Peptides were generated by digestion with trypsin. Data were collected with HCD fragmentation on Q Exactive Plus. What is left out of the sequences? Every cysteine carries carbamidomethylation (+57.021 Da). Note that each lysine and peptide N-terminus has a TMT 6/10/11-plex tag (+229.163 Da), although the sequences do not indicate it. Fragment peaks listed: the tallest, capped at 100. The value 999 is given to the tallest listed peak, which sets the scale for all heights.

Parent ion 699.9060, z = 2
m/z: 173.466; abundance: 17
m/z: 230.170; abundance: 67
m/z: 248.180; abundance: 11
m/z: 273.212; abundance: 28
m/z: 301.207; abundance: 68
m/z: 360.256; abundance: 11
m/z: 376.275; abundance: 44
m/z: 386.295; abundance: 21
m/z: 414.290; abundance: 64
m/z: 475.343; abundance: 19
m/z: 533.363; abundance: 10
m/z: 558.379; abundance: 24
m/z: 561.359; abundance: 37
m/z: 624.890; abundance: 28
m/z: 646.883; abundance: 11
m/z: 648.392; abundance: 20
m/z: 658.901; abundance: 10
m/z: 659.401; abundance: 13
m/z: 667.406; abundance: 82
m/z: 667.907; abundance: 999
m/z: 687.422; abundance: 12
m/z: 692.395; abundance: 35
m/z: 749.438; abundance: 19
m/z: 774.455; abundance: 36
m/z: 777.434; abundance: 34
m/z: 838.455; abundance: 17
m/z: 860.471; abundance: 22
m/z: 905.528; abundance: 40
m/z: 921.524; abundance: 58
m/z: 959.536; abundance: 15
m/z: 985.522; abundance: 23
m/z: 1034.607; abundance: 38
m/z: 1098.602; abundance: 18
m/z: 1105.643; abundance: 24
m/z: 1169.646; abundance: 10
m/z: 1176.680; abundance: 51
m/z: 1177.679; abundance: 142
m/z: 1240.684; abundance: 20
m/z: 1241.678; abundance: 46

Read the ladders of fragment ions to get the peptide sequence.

The precursor appears at m/z 699.9060 with charge 2+; its neutral mass is 1397.797 Da.

y ions, from the C-terminus, starting at water plus a proton (19.018):
y1 376.275: +357.257 = K(+229.16)
y2 475.343: +99.068 = V
y 838.455: +363.112 = a gap, left open
y 985.522: +147.067 = F
y 1098.602: +113.080 = L/I
Interval from the last y ion to the full peptide (MH+): 300.20 = A with the terminal +229.16

b ladder as read from the N-terminus, with a proton (1.007) as the base:
b1 301.207: +300.200 = A with the terminal +229.16
b2 414.290: +113.083 = L/I
b3 561.359: +147.069 = F
b4 648.392: +87.033 = S
b5 777.434: +129.042 = E
From the last b ion up to MH+ less water: 603.36 = a gap, left open

Given the precursor mass, the b ion at 777.434 and the y ion at 475.343 break bonds that are 147.03 apart: M(+15.99)

The peptide comes out as AIFSEM(ox)VK, calculated mass 1397.799 Da. The masses do not tell L from I, so that choice is not read from the ladders.

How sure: very high, 99%
Marked peaks:
tag ion: 230.170
a1: 273.212
b1: 301.207
y1: 376.275
a2: 386.295
b2: 414.290
y2: 475.343
a3: 533.363
y3-CH4SO: 558.379
b3: 561.359
b4: 648.392
parent-CH4SO(2+): 667.907
y4-CH4SO: 687.422
a5: 749.438
y5-CH4SO: 774.455
b5: 777.434
y5: 838.455
b6-CH4SO: 860.471
y6-CH4SO: 921.524
b7-CH4SO: 959.536
y6: 985.522
y7-CH4SO: 1034.607
y7: 1098.602